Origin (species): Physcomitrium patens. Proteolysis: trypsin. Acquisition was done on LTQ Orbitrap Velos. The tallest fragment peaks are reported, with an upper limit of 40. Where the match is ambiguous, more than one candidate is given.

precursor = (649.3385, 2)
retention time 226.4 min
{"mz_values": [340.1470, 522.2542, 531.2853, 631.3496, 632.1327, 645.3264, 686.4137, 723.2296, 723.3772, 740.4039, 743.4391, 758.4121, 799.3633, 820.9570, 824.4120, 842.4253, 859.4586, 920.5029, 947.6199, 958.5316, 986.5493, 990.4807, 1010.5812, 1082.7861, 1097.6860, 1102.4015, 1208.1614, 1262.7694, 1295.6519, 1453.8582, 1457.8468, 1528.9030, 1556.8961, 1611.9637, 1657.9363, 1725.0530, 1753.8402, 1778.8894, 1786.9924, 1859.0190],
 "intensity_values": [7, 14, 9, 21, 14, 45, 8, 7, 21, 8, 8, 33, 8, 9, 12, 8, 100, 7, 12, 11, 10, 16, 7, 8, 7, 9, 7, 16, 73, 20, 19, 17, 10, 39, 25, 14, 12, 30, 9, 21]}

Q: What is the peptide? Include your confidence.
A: (pyro)-QVEVTINGIGER
Reliability: 99%

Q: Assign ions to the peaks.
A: 340.1470 b3, 522.2542 b5-H2O, 531.2853 y5, 645.3264 y6, 740.4039 y7-H2O, 758.4121 y7, 824.4120 b8, 842.4253 y8-NH3, 859.4586 y8, 958.5316 y9

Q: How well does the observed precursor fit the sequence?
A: With a calculated m/z of 649.3410, the error comes to -3.8 ppm.

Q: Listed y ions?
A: y5, y6, y7, y8 and y9.